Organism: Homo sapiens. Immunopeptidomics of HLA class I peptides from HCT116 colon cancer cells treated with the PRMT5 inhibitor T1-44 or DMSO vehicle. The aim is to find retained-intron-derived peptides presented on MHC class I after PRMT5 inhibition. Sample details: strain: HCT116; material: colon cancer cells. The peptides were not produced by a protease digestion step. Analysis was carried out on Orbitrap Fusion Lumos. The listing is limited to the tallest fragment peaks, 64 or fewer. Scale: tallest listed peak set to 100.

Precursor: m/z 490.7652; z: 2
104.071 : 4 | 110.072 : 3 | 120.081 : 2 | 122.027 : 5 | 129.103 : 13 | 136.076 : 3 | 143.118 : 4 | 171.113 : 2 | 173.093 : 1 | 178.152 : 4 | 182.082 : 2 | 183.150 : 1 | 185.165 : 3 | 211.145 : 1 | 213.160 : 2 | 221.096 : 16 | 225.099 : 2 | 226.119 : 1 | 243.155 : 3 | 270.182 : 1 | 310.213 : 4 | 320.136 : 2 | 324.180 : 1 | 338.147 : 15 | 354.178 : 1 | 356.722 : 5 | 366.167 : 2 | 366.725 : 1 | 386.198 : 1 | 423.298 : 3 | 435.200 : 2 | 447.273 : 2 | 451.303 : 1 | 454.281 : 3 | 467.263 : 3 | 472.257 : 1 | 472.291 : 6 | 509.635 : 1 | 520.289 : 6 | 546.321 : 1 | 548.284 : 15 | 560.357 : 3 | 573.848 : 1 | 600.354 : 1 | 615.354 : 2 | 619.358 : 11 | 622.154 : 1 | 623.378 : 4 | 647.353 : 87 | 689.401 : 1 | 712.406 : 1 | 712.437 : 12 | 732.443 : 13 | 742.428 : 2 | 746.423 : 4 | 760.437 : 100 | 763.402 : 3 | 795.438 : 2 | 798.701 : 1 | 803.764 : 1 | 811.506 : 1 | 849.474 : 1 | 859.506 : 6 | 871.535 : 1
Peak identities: 122.027 y1 +C; 221.096 y2 +V; 338.147 b3 +AEH; 435.200 b4 +P; 548.284 b5 +I; 647.353 b6 +V; 324.180 b6^2; 760.437 b7 +I; 859.506 b8 +V; 320.136 b3-H2O; 742.428 b7-H2O; 173.093 a2; 520.289 a5; 619.358 a6; 732.443 a7; 183.150 int(PI-CO); 185.165 int(IV-CO); 211.145 int(PI); 213.160 int(IV); 310.213 int(PIV); 423.298 int(PIVI); 447.273 int(HPIV); 110.072 H immonium
ID: AEHPIVIVC, probability 0.99
Calculated mass: 979.5161 Da
Precursor mass error: -0.2 ppm
Explained intensity: 73%
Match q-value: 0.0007
Species: Homo sapiens
Neutral mass: 979.516 Da